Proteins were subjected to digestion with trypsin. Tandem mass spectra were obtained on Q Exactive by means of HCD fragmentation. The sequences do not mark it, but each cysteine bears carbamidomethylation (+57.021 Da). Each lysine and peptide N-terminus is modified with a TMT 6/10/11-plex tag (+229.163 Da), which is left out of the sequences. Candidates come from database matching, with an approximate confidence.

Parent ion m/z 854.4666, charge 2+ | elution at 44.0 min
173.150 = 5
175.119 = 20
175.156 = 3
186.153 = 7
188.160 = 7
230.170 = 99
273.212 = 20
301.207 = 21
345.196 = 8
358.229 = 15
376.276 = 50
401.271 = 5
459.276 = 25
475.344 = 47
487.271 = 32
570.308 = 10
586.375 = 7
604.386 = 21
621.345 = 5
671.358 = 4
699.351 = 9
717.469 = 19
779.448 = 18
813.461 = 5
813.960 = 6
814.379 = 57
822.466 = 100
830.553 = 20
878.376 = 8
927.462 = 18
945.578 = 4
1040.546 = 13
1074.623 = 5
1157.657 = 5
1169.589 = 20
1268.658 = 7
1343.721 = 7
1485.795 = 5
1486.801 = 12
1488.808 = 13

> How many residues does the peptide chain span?
The peptide is 11 residues long.

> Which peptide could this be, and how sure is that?
AGEM[+15.9949]EDILEVK
Confidence: almost certain

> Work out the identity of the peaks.
376.276 y1, 475.344 y2, 604.386 y3, 717.469 y4, 830.553 y5, 945.578 y6, 1074.623 y7, 301.207 b1, 358.229 b2, 487.271 b3, 878.376 b6, 586.375 y3-18, 1157.657 y8-64, 1343.721 y10-64, 570.308 b4-64, 699.351 b5-64, 814.379 b6-64, 927.462 b7-64, 1040.546 b8-64, 1169.589 b9-64, 1268.658 b10-64, 273.212 a1, 459.276 a3, 822.466 precursor-64^2, 230.170 intact tag

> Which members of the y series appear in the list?
y1, y2, y3, y4, y5, y6 and y7.

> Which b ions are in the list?
b1, b2, b3 and b6.